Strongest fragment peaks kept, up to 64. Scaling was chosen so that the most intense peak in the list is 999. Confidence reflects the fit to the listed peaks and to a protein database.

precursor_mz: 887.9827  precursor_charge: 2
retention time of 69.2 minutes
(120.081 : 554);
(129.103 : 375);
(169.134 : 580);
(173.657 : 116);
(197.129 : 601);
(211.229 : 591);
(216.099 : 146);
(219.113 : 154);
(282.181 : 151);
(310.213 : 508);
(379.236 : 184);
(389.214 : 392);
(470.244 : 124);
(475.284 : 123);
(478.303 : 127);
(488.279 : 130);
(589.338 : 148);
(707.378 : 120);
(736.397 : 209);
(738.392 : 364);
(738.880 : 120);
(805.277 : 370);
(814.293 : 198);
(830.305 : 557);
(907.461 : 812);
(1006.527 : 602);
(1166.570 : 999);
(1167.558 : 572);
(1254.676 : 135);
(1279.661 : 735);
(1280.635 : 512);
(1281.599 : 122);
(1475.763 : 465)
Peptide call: VSLPVLC[Carbamidomethyl]VGNFTVGGAGK (confident)
Bond coverage: 9 of 17 | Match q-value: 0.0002 | Source protein: Tetraacyldisaccharide 4'-kinase (lpxK, Q579M9) | Protein positions: 43-60 | Taxon: Brucella abortus
Peak annotations:
- y12+, 1166.570
- y10+, 907.461
- y13+, 1279.661
- y11+, 1006.527
- internal-PV, 197.129
- internal-PV-CO, 169.134
- immonium F, 120.081
- internal-LPV, 310.213
- y15+, 1475.763
- y5+, 389.214
- y1-H2O+, 129.103
- y15++, 738.392
- y8+, 736.397
- b4-H2O+, 379.236
- b3-H2O+, 282.181
- y7+, 589.338
- y6+, 488.279
- b5-H2O+, 478.303
- internal-PVLC[Carbamidomethyl], 470.244

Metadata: The sample was prepared from Brucella abortus. Recorded for this sample: strain: 104-M; material: cells. Proteins were digested with trypsin. Data were collected on Q Exactive.